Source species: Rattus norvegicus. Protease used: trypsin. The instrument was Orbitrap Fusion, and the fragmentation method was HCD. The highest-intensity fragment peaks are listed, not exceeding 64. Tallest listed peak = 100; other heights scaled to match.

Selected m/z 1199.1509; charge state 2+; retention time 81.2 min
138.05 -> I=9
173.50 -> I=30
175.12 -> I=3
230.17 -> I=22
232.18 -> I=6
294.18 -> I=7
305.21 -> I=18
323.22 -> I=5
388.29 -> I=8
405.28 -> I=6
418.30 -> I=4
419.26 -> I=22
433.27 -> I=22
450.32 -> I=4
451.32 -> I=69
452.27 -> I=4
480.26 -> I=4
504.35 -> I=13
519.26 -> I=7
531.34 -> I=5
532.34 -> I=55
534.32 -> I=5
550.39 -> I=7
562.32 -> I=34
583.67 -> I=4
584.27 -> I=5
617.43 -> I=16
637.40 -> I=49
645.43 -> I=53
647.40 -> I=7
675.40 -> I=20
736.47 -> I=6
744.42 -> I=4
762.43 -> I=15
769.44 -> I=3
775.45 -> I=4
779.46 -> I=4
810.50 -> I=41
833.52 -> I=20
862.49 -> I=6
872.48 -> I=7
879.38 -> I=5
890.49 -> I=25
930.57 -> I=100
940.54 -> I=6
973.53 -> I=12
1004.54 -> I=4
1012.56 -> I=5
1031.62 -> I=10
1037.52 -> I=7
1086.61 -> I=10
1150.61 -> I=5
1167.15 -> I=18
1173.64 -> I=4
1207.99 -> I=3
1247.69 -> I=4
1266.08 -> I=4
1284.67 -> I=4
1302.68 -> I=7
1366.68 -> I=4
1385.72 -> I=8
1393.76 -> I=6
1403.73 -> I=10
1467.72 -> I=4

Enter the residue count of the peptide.
Residue count: 15.

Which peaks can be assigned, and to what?
* 451.32 = y1+
* 637.40 = y2+
* 736.47 = y3+
* 833.52 = y4+
* 930.57 = y5+
* 1031.62 = y6+
* 1247.69 = y8+
* 433.27 = b1+
* 562.32 = b2+
* 675.40 = b3+
* 762.43 = b4+
* 890.49 = b5+
* 1037.52 = b6+
* 1150.61 = b7+
* 1366.68 = b9+
* 1467.72 = b10+
* 744.42 = b4-H2O+
* 872.48 = b5-H2O+
* 973.53 = b6-CH4SO+
* 1086.61 = b7-CH4SO+
* 1173.64 = b8-CH4SO+
* 1302.68 = b9-CH4SO+
* 1403.73 = b10-CH4SO+
* 405.28 = a1+
* 534.32 = a2+
* 647.40 = a3+
* 862.49 = a5+
* 1167.15 = precursor-CH4SO++
* 294.18 = internal PPV
* 480.26 = internal PPVW
* 305.21 = intact tag

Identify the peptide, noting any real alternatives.
1. (+304.21)-QELSQM(+15.99)LSETPPVWK(+304.21) (prob. 99%)
Probable second peptide in the scan: (+304.21)-NLIPM(+15.99)DPNGLSDPYVK(+304.21)/2 at m/z 1199.15, with b2+ 532.34, y2+ 550.39, b3+ 645.43, y4+ 810.50, b6+ 1004.54, y6+ 1012.56, y10+ 1393.76